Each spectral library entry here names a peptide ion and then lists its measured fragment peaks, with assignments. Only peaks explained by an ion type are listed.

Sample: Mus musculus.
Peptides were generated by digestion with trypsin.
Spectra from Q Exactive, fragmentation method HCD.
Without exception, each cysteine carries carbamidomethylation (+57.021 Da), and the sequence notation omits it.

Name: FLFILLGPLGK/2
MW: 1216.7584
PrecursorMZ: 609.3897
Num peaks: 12
86.097 74 Imm-L/I
120.081 100 Imm-F
129.102 10 y_1-H2O
147.113 14 y_1
204.134 12 y_2
233.165 53 a_2
261.160 48 b_2
414.272 12 y_4
471.292 19 y_5
584.379 13 y_6
697.462 22 y_7
810.540 12 y_8
Confidence in the match: 99%

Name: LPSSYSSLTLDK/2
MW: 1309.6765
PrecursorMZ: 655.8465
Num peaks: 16
129.103 50 y_1-H2O
130.087 28 y_1-NH3
136.076 100 Imm-Y
147.113 48 y_1
183.149 34 a_2
211.145 18 b_2
244.130 8 y_2-H2O
476.267 8 y_4
590.293 10 y_11-H2O(2+)
599.302 82 y_11(2+)
646.828 16 precursor-H2O(2+)
763.418 20 y_7
926.480 15 y_8
1013.510 22 y_9
1100.551 47 y_10
1197.593 9 y_11
Confidence in the match: 99%